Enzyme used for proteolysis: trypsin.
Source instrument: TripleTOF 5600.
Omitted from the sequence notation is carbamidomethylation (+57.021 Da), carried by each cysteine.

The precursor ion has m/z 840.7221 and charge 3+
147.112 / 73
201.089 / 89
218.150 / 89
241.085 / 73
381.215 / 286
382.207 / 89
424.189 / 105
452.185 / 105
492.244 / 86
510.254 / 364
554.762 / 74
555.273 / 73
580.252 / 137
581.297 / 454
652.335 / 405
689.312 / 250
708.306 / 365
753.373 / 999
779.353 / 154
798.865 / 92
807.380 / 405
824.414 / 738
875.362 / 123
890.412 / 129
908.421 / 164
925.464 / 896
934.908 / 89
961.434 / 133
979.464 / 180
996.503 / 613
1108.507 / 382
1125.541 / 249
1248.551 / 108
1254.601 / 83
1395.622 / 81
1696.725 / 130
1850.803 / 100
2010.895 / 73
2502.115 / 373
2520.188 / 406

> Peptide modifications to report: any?
Yes, specifically deamidation on Q15.

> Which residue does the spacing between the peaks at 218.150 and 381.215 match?
The distance between the peaks is 163.065, which fits the residue mass of tyrosine (Y), 163.063.

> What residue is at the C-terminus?
Lysine [K].

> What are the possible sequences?
1. DAGAHGAQVTAEGTQ[Deamidated]EATATAAEYAK (90%)
2. DAGAHGAQVTAEGTQEATATAAEYAK with an M+1 precursor (5%)

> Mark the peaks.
{"147.11": "y1", "218.15": "y2", "381.22": "y3", "510.25": "y4", "581.30": "y5", "652.34": "y6", "753.37": "y7", "824.41": "y8", "925.46": "y9", "996.50": "y10", "1125.54": "y11", "1254.60": "y12", "452.19": "b5", "580.25": "b7", "708.31": "b8", "807.38": "b9", "908.42": "b10", "979.46": "b11", "1108.51": "b12", "554.76": "b12 2+", "1395.62": "b15", "1696.73": "b18", "934.91": "b20 2+", "2010.90": "b22", "492.24": "y4-H2O", "890.41": "b10-H2O", "961.43": "b11-H2O", "1248.55": "b14-H2O", "689.31": "b15-H2O 2+", "1850.80": "b20-H2O", "201.09": "internal AE"}